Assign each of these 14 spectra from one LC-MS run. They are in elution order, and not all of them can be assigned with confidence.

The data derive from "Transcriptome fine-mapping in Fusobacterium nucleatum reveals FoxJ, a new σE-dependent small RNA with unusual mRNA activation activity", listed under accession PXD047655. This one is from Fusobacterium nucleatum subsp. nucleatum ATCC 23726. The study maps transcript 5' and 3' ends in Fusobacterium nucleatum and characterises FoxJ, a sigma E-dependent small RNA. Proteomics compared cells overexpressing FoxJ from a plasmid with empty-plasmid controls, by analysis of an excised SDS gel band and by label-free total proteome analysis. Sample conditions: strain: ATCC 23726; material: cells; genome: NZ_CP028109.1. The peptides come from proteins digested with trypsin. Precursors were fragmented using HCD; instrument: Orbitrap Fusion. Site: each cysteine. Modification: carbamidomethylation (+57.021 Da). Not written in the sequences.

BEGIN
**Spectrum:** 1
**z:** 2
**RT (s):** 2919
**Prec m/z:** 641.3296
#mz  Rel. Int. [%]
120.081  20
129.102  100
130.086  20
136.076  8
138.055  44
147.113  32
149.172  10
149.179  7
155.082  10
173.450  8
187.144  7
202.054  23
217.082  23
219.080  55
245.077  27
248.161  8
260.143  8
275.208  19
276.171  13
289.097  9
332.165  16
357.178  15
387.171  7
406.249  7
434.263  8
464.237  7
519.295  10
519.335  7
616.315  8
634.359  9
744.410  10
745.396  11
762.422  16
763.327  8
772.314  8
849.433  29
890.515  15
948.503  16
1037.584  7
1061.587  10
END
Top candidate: DEFKQDLMKK - secure, 99%
Elemental formula: C56H92N14O18S
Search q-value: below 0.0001
Stretches of unproven order: D1-E2
Annotated peaks: y1 = 147.113 | y2 = 275.208 | y3 = 406.249 | y4 = 519.335 | y5 = 634.359 | y6 = 762.422 | y7 = 890.515 | y8 = 1037.584 | y8^2+ = 519.295 | b2 = 245.077 | b6 = 763.327 | y1-H2O = 129.102 | y1-NH3 = 130.086 | y6-H2O = 744.410 | y6-NH3 = 745.396 | a2 = 217.082 | QDL internal = 357.178 | Imm-F = 120.081

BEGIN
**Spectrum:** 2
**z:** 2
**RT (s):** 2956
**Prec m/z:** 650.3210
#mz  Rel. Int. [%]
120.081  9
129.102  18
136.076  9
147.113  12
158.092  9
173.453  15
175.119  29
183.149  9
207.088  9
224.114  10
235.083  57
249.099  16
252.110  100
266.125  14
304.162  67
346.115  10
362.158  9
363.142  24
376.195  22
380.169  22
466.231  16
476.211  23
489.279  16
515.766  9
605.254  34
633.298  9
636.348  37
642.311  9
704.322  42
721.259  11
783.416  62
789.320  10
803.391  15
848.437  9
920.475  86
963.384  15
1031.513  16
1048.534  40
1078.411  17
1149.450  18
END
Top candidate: NHQHFFIGGSR - secure, 99%
Elemental formula: C58H82N20O15
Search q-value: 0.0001
Stretches of unproven order: N1-H2, G8-S10
Annotated peaks: y1 = 175.119 | y4 = 376.195 | y5 = 489.279 | y6 = 636.348 | y7 = 783.416 | y8 = 920.475 | y9 = 1048.534 | b2 = 252.110 | b3 = 380.169 | y1-NH3 = 158.092 | y9-NH3 = 1031.513 | y9-H2O^2+ = 515.766 | b2-NH3 = 235.083 | b3-H2O = 362.158 | b3-NH3 = 363.142 | a2 = 224.114 | HQ internal = 266.125 | Imm-F = 120.081

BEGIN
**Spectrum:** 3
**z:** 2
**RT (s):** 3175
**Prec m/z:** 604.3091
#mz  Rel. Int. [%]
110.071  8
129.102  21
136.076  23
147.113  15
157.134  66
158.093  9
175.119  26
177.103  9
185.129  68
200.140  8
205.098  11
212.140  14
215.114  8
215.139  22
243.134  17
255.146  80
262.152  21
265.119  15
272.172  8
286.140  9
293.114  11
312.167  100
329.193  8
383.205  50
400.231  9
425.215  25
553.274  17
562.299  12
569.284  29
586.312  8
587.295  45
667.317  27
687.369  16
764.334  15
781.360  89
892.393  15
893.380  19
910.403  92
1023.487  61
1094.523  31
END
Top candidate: LALENNQYSR - secure, 99%
Elemental formula: C51H82N16O18
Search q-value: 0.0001
Stretches of unproven order: none
Annotated peaks: y1 = 175.119 | y2 = 262.152 | y3 = 425.215 | y4 = 553.274 | y5 = 667.317 | y6 = 781.360 | y7 = 910.403 | y8 = 1023.487 | y9 = 1094.523 | b2 = 185.129 | y1-NH3 = 158.093 | y6-NH3 = 764.334 | y7-H2O = 892.393 | y7-NH3 = 893.380 | a2 = 157.134 | LE-CO internal = 215.139 | LE internal = 243.134 | Imm-Y = 136.076

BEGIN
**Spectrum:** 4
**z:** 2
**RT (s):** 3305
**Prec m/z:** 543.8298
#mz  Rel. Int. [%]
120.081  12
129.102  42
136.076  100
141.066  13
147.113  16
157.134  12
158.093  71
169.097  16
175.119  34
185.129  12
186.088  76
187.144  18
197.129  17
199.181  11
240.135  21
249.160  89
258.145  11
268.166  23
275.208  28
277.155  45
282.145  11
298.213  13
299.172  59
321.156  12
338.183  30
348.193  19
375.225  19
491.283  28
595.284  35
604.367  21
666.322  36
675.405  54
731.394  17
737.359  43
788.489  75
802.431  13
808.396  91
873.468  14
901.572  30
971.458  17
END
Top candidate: NAILAISEKK - secure, 99%
Elemental formula: C48H87N13O15
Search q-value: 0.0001
Stretches of unproven order: N1-A2, S7-E8
Annotated peaks: y1 = 147.113 | y2 = 275.208 | y4 = 491.283 | y5 = 604.367 | y6 = 675.405 | y7 = 788.489 | y8 = 901.572 | b2 = 186.088 | b3 = 299.172 | y1-H2O = 129.102 | b3-NH3 = 282.145 | a2 = 158.093 | AIL internal = 298.213
Likely co-fragmented peptide: LYAAAGAEYR, charge 2, m/z 542.78; its peaks: y1 = 175.119 | b2 = 277.155 | y2 = 338.183 | b3 = 348.193 | y5 = 595.284 | y6 = 666.322 | y7 = 737.359 | y8 = 808.396 | y9 = 971.458

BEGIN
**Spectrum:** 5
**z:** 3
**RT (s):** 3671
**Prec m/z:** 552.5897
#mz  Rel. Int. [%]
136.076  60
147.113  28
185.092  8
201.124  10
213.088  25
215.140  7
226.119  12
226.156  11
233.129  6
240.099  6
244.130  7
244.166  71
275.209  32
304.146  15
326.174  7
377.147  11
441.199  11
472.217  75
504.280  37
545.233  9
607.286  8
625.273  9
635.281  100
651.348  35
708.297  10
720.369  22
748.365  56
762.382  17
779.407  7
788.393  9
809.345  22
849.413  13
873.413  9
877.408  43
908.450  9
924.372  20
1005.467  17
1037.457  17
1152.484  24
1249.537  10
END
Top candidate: YPDLDTYSEGRDPK - uncertain, 60%
Annotated peaks: y1 = 147.113 | y2 = 244.166 | y7 = 788.393 | y2-H2O = 226.156 | a2 = 233.129 | Imm-Y = 136.076
Likely co-fragmented peptide: AREDYLEQFGGDKK, charge 3, m/z 552.61; its peaks: y2 = 275.209 | b4 = 472.217 | y5 = 504.280 | b5 = 635.281 | y6 = 651.348 | b6 = 748.365 | y7 = 779.407 | b7 = 877.408 | y8 = 908.450 | b8 = 1005.467

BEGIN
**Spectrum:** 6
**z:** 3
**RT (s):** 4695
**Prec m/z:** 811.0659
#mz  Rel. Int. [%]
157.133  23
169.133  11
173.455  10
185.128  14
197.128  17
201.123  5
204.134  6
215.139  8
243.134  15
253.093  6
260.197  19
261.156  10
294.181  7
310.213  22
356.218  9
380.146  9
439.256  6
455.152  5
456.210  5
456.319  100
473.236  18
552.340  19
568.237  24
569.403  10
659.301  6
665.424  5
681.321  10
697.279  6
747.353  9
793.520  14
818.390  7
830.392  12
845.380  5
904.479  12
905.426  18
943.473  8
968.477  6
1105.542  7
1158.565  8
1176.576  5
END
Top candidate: AIAQGDLVAMHTHQIWGEPDNK - uncertain, 60%
Annotated peaks: y2 = 261.156 | y4 = 473.236 | y6 = 659.301 | y7 = 845.380 | b2 = 185.128 | y4-NH3 = 456.210 | a2 = 157.133

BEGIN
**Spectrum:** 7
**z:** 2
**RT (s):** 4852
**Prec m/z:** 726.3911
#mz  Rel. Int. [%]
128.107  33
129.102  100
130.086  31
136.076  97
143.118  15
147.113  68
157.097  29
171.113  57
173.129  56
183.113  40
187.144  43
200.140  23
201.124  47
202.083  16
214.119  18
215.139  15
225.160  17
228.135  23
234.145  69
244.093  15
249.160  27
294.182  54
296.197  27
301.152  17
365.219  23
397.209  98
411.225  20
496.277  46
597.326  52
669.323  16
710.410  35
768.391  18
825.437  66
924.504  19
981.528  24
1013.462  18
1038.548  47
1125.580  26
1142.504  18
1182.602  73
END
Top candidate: LGVGSGGVDLTVYSK - secure, 99%
Elemental formula: C64H106N16O22
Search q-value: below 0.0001
Stretches of unproven order: L1-G2
Annotated peaks: y1 = 147.113 | y2 = 234.145 | y3 = 397.209 | y4 = 496.277 | y5 = 597.326 | y6 = 710.410 | y7 = 825.437 | y8 = 924.504 | y9 = 981.528 | y10 = 1038.548 | y11 = 1125.580 | y12 = 1182.602 | b2 = 171.113 | y1-H2O = 129.102 | y1-NH3 = 130.086 | a2 = 143.118 | GV internal = 157.097 | TV-CO internal = 173.129 | TV-H2O internal = 183.113 | LT-CO internal = 187.144 | TV internal = 201.124 | GSG internal = 202.083 | GVG internal = 214.119 | LT internal = 215.139 | GVGS internal = 301.152 | Imm-Y = 136.076

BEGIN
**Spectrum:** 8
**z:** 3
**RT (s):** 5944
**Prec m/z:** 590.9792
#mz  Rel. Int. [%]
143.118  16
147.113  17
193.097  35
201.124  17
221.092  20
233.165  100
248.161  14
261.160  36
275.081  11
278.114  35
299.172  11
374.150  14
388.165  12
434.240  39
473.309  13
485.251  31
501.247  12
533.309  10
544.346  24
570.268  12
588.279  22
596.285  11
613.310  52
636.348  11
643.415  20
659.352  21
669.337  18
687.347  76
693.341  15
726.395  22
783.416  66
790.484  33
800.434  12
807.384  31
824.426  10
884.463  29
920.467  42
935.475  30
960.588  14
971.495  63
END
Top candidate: KWADSVISTGLQYRF - secure, 99%
Elemental formula: C82H123N21O23
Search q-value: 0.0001
Stretches of unproven order: K1-D4, Y13-F15
Annotated peaks: y3 = 485.251 | y4 = 613.310 | y5 = 726.395 | y6 = 783.416 | y7 = 884.463 | y8 = 971.495 | b4 = 501.247 | b5 = 588.279 | b6 = 687.347 | b7 = 800.434 | y4-NH3 = 596.285 | b5-H2O = 570.268 | b6-H2O = 669.337 | a6 = 659.352 | GLQ internal = 299.172
Likely co-fragmented peptide: FLLNCVWTK, charge 2, m/z 590.81; its peaks: y1 = 147.113 | y2 = 248.161 | b2 = 261.160 | y3 = 434.240 | y4 = 533.309 | y5 = 693.341 | y6 = 807.384 | y7 = 920.467

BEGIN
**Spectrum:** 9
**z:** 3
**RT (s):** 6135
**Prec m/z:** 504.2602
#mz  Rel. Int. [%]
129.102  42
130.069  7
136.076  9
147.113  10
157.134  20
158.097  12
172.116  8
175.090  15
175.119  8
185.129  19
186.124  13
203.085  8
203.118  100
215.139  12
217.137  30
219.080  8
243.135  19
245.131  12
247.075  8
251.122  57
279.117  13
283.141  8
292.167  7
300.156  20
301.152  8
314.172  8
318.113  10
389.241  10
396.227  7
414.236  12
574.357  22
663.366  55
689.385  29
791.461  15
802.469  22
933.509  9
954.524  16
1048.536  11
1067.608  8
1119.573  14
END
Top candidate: FMIADMLDGKIEK - secure, 99%
Elemental formula: C67H111N15O20S2
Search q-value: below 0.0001
Stretches of unproven order: F1-M2, G9-K10, I11-E12
Annotated peaks: y1 = 147.113 | y3 = 389.241 | y5 = 574.357 | y6 = 689.385 | y7 = 802.469 | y8 = 933.509 | y9 = 1048.536 | y10 = 1119.573 | b2 = 279.117 | y1-H2O = 129.102 | y2-NH3^2+ = 130.069 | a2 = 251.122 | IAD internal = 300.156 | DGK internal = 301.152 | ADM internal = 318.113 | LDGK internal = 414.236
Likely co-fragmented peptide: MALELYKPFIMR, charge 3, m/z 504.61; its peaks: y1 = 175.119 | b2 = 203.085 | y5 = 663.366 | y6 = 791.461 | y7 = 954.524 | y8 = 1067.608

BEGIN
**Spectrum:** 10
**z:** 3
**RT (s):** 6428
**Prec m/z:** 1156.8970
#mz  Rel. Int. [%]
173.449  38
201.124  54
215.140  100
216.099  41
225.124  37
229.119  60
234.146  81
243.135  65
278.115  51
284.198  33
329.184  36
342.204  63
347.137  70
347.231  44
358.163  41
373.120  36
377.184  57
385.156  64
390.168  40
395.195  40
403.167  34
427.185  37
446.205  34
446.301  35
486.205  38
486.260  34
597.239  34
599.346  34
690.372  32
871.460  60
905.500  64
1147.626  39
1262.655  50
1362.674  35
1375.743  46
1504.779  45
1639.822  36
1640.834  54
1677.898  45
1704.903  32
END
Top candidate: ELCTELTNLYNNNNASLELDLESKEDVISK - probable, 90%
Elemental formula: C146H238N38O57S
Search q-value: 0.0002
Stretches of unproven order: E1-L2, T4-A15, S16-L17, L21-E22, S23-K24, E25-D26, S29-K30
Annotated peaks: y2 = 234.146 | y3 = 347.231 | y4 = 446.301 | y6 = 690.372 | y8 = 905.500 | y10 = 1147.626 | y11 = 1262.655 | y12 = 1375.743 | y13 = 1504.779 | y15 = 1704.903 | b2 = 243.135 | b3 = 403.167 | b2-H2O = 225.124 | b3-H2O = 385.156 | b4-H2O = 486.205 | a2 = 215.140 | SL internal = 201.124 | TN internal = 216.099 | LD internal = 229.119 | YN internal = 278.115 | LTN internal = 329.184 | LDL internal = 342.204 | ELD internal = 358.163

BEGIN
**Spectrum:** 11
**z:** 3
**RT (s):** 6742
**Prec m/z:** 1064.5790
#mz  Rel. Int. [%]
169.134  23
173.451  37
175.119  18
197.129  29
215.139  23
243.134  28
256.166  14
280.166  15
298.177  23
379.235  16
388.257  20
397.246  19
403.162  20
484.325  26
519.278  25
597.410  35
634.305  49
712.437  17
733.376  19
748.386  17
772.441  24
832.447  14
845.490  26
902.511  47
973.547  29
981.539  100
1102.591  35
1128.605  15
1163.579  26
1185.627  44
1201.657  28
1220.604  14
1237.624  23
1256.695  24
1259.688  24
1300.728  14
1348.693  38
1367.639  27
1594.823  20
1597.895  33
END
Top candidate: KIGMTQIFEDGKFVPVTVVEAGPNFVLQK - probable, 90%
Elemental formula: C148H235N35O41S
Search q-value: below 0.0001
Stretches of unproven order: K1-I7, F8-D10, P15-T17, P23-V26, L27-K29
Annotated peaks: y3 = 388.257 | y7 = 845.490 | y8 = 902.511 | y9 = 973.547 | y10 = 1102.591 | y11 = 1201.657 | y12 = 1300.728 | y15 = 1597.895 | b7 = 772.441 | b10 = 1163.579 | b11 = 1220.604 | b12 = 1348.693 | b13^2+ = 748.386 | b14 = 1594.823 | y21-NH3^2+ = 1128.605 | PVT-H2O internal = 280.166 | PVT internal = 298.177 | VPVT internal = 397.246

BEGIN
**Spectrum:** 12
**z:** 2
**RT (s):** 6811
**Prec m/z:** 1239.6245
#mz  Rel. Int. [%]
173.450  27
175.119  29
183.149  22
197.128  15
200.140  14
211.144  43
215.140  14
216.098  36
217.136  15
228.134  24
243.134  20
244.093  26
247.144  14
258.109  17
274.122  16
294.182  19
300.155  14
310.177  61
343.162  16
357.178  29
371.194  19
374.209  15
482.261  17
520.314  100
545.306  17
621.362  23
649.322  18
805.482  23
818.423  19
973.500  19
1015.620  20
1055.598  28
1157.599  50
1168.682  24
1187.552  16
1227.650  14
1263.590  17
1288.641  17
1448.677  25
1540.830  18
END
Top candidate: KSQFYGEIEAYLYQHTPLYK - uncertain, 60%
Annotated peaks: y2 = 310.177 | y4 = 520.314 | y5 = 621.362

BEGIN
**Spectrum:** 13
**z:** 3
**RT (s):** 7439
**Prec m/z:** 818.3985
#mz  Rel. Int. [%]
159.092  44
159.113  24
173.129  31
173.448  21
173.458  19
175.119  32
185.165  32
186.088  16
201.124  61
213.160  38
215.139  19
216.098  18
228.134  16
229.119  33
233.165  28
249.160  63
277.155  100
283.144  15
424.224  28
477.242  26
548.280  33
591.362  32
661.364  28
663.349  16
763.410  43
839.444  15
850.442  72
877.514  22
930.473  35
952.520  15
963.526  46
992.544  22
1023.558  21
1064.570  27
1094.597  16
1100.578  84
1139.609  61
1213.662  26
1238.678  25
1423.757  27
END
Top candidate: SVPFDDNNSLNWTISGDIFVGR - probable, 90%
Elemental formula: C109H161N29O36
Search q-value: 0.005
Stretches of unproven order: S1-W12, G16-D17, I18-G21
Annotated peaks: y1 = 175.119 | y5 = 591.362 | y7 = 763.410 | y8 = 850.442 | y9 = 963.526 | y10 = 1064.570 | a2 = 159.113 | Imm-W = 159.092

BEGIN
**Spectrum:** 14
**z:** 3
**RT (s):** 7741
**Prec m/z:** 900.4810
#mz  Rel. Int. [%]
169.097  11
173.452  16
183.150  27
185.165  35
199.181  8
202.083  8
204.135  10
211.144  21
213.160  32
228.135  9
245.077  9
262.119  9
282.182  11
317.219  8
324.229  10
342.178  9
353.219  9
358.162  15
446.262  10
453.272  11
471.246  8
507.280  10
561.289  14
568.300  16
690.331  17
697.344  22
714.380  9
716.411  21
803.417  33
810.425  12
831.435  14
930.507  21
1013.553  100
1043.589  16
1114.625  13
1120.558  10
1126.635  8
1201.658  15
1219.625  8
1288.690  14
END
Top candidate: VLSTANQVNLNFNSAIPILEDELGK - favoured, 80%; else VLSTANQVNLNFNSAIPLLEDELGK - outside chance, 10%
The I/L forms fit the peaks equally well.
Annotated peaks under the best match: y2 = 204.135 | y3 = 317.219 | y4 = 446.262 | y5 = 561.289 | y6 = 690.331 | y7 = 803.417 | y9 = 1013.553 | y9^2+ = 507.280 | y10 = 1126.635 | b2 = 213.160 | b7 = 714.380 | b3-H2O = 282.182 | a2 = 185.165 | IP-CO internal = 183.150 | NS internal = 202.083 | IP internal = 211.144 | QV internal = 228.135 | ED internal = 245.077 | NF internal = 262.119 | IPI internal = 324.229 | NQV internal = 342.178 | LED internal = 358.162 | PILE internal = 453.272 | ILED internal = 471.246 | PILED internal = 568.300 | PILEDE internal = 697.344